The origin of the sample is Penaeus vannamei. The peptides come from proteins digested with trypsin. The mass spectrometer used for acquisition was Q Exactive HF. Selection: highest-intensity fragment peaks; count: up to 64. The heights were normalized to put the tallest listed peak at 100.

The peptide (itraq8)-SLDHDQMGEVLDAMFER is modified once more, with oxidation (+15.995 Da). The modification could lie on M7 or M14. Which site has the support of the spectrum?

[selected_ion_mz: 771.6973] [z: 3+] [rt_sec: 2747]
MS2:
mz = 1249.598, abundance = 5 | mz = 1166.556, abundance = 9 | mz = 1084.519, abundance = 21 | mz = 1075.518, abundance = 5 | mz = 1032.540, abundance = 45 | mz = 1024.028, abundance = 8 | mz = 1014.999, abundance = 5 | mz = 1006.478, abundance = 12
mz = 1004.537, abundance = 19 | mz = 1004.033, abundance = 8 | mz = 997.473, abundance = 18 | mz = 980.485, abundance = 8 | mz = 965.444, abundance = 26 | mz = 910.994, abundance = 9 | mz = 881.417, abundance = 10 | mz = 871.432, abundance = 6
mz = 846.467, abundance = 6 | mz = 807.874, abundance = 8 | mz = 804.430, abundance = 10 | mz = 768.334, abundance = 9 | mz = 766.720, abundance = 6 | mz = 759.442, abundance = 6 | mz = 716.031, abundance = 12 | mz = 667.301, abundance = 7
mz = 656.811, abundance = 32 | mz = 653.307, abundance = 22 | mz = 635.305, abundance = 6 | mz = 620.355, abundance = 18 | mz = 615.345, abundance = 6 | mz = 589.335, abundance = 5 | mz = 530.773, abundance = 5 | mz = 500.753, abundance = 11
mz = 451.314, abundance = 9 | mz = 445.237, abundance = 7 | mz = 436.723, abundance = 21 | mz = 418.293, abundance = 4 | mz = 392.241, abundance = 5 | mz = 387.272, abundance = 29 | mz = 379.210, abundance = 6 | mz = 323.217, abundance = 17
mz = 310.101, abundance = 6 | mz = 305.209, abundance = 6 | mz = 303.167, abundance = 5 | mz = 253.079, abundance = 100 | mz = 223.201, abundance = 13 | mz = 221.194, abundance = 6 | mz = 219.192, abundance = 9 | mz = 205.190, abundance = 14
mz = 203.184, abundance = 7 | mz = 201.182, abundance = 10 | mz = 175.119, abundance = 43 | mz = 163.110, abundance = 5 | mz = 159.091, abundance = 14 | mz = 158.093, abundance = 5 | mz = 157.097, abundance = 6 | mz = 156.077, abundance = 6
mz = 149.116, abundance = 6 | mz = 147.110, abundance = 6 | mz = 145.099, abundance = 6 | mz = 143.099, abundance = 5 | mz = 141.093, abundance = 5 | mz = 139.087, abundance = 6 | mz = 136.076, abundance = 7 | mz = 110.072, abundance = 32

The site is M7, that is, (itraq8)-SLDHDQM(ox)GEVLDAMFER. Ion evidence (y5+ at 653.307, y6+ at 768.334 and y7+ at 881.417) fits M7, not M14.

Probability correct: 99%
Annotated peaks: [(175.119, "y1+"), (110.072, "Imm-H"), (653.307, "y5+"), (436.723, "b5++"), (620.355, "b3+"), (500.753, "b6++"), (881.417, "y7+"), (768.334, "y6+"), (1166.556, "y10+"), (980.485, "y8+"), (667.301, "b9++"), (379.210, "b4++"), (158.093, "y1-NH3+"), (392.241, "b1+")]